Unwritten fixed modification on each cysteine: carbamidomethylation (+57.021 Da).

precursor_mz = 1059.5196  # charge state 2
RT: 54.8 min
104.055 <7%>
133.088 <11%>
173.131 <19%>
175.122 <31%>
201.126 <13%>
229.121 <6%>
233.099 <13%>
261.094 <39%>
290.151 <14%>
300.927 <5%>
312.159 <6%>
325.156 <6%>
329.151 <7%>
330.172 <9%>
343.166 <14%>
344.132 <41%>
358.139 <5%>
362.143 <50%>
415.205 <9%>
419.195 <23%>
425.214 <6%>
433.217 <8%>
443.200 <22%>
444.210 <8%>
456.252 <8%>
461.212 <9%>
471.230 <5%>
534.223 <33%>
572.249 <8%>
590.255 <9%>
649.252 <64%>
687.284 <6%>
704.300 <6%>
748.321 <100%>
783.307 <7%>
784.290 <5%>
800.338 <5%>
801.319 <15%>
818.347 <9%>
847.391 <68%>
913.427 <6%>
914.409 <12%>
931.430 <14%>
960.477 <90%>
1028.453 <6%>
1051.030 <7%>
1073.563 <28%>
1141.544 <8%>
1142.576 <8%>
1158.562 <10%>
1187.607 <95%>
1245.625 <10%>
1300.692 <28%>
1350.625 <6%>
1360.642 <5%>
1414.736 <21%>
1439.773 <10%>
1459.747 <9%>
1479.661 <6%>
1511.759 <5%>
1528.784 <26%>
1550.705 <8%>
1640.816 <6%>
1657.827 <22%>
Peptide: METVENNINILVVDDEDR
Confidence in the match: very high, 99%
Runners-up: nothing close
Modifications: none
Theoretical neutral mass: 2116.9947 Da
Precursor mass error: +14.1 ppm
Intensity explained: 87%
Bonds covered: 16 of 17
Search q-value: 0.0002
From protein: Two-component response regulator (resD, A0A2X0RMS0)
Location: 1-18
Observed mass: 2117.025 Da
Assigned peaks: y1 (175.122); y2 (290.151); y3 (419.195); y4 (534.223); y5 (649.252); y6 (748.321); y7 (847.391); y8 (960.477); y9 (1073.563); y10 (1187.607); y11 (1300.692); y12 (1414.736); y13 (1528.784); y14 (1657.827); b2 (261.094); b3 (362.143); b4 (461.212); b5 (590.255); b6 (704.300); b7 (818.347); b8 (931.430); b10 (1158.562); y13-NH3 (1511.759); b3-H2O (344.132); b4-H2O (443.200); b5-H2O (572.249); b7-H2O (800.338); b7-NH3 (801.319); b8-H2O (913.427); b8-NH3 (914.409); b9-NH3 (1028.453); b10-NH3 (1141.544); a2 (233.099); a4 (433.217); TV-CO internal (173.131); TV internal (201.126); VE internal (229.121); ETV-H2O internal (312.159); VEN-H2O internal (325.156); ETV internal (330.172); VEN internal (343.166); ENN internal (358.139); ENNI internal (471.230); Imm-M (104.055)

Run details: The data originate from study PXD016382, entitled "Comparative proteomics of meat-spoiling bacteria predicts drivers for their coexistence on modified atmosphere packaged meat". The sample: material: bacterial cells; medium: meat simulation medium; time: exponential growth phase. Enzymatic digestion was performed using trypsin. Fragmentation by HCD; spectra measured on Q Exactive HF-X.